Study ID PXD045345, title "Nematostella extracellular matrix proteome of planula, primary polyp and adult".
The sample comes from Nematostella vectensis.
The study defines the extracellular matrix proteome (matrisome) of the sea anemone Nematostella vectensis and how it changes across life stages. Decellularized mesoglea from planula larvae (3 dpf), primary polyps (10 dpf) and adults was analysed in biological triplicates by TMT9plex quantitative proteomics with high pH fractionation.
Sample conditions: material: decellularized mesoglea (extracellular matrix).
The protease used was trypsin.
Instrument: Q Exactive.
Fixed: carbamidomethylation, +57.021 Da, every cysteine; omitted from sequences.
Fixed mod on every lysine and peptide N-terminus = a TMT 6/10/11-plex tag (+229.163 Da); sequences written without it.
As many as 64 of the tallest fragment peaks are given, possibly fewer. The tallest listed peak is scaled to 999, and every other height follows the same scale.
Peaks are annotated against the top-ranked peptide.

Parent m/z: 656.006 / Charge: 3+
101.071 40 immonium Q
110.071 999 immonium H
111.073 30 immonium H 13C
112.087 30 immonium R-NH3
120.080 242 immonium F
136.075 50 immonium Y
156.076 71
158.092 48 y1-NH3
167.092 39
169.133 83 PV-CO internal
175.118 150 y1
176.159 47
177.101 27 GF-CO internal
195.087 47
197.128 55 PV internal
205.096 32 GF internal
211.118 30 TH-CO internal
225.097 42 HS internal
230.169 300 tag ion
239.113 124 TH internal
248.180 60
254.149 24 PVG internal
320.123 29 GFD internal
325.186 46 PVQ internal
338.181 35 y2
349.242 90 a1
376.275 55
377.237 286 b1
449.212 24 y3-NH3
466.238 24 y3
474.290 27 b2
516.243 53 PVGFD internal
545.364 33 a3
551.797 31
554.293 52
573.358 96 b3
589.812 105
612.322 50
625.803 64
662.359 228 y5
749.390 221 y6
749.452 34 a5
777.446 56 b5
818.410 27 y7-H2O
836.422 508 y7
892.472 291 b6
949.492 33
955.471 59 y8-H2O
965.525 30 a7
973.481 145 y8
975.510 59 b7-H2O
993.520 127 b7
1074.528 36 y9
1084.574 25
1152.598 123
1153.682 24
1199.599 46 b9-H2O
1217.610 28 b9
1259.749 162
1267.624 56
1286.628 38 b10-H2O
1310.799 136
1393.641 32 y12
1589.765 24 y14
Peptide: FPVGFDTHSSPVQYR
Confidence in the match: 99%
Monoisotopic mass: 1964.9948 Da; Species: Nematostella vectensis; Measured neutral mass: 1964.996 Da